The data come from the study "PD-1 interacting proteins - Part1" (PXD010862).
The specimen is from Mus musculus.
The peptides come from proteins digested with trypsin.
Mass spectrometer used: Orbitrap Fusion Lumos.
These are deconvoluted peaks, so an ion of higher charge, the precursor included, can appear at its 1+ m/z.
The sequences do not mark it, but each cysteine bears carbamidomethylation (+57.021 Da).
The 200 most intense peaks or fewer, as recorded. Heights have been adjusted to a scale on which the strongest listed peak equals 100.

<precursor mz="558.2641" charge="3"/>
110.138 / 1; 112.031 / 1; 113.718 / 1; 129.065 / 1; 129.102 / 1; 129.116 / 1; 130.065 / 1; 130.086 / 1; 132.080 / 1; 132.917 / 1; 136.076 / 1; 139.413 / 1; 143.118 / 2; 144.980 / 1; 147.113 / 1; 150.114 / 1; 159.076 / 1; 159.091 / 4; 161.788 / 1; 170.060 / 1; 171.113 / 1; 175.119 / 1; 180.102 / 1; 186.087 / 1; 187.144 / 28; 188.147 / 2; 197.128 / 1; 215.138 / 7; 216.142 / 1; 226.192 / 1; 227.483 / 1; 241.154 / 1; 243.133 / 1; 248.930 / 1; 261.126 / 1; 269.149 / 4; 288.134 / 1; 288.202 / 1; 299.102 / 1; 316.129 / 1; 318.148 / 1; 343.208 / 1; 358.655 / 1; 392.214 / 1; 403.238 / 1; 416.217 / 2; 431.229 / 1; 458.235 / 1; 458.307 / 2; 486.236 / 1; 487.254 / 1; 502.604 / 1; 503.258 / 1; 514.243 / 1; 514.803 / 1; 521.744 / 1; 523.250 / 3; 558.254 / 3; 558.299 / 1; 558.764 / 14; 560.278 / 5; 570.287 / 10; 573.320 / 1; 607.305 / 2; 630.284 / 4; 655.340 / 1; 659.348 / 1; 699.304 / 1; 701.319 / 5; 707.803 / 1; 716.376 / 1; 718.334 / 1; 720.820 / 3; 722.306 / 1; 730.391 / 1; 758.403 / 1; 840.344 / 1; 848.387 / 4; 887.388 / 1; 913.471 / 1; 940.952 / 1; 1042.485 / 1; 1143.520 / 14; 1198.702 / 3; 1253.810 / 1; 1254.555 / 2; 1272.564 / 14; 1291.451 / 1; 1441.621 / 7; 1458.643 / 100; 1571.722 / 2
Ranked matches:
* TLWETGEVQSQSASK + a sodium ion in place of a proton (+21.982 Da) (site open) 40%
Ions assigned: 147.113 -> y_1 | 392.214 -> y_4 | 607.305 -> y_6 | 521.744 -> y_10++ | 1143.520 -> y_11 | 1272.564 -> y_12 | 1458.643 -> y_13 | 1571.722 -> y_14 | 215.138 -> b_2 | 129.102 -> y_1-H2O | 130.086 -> y_1-NH3 | 718.334 -> y_7-NH3 | 1254.555 -> y_12-H2O | 1441.621 -> y_13-NH3 | 720.820 -> y_13-H2O++ | 197.128 -> b_2-H2O | 187.144 -> a_2 | 159.076 -> int TG | 288.134 -> int WE-CO | 316.129 -> int WE | 159.091 -> W immonium | 188.147 -> a_2 isotope | 216.142 -> b_2 isotope